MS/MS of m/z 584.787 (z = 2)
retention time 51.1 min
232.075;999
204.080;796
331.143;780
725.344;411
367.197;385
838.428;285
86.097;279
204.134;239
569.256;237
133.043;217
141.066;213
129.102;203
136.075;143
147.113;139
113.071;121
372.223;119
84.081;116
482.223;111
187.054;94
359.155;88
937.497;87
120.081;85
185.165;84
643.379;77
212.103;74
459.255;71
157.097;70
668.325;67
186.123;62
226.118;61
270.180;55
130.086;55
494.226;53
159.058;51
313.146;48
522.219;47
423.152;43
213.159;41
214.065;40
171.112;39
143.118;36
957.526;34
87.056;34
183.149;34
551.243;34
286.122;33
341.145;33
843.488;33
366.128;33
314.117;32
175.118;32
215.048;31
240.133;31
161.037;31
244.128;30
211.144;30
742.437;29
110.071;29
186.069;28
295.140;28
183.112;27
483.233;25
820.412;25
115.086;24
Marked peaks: {"y1": 147.113, "y2": 204.134, "y3": 367.197, "y4": 482.223, "y5": 569.256, "y6": 668.325, "y7": 725.344, "y8": 838.428, "y9": 937.497, "b2": 232.075, "b3": 331.143, "y1-H2O": 129.102, "y1-NH3": 130.086, "y2-H2O": 186.123, "y5-H2O": 551.243, "y8-H2O": 820.412, "b2-H2O": 214.065, "b5-H2O": 483.233, "a1": 133.043, "a2": 204.080, "internal AV-CO": 143.118, "internal GV": 157.097, "internal AV": 171.112, "internal VI-CO": 185.165, "internal VI": 213.159, "internal GVS-H2O": 226.118, "internal GVS": 244.128, "internal VIG": 270.180, "internal GVSD": 359.155, "internal SDY": 366.128, "internal SDYG": 423.152, "imm K-NH3": 84.081, "imm L/I": 86.097, "imm Y": 136.075}
Putative IDs:
1) C(+57.02)AVIGVSDYGK [99%]
Modifications: carbamidomethylation on C1; Cleavages seen: 9 of 10; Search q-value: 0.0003; Neutral mass: 1167.559 Da; Stretches of unproven order: C1-A2

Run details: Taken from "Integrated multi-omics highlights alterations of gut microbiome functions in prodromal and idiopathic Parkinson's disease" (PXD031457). The protein sample was treated with trypsin for digestion. The experiment used Q Exactive HF as its mass spectrometer.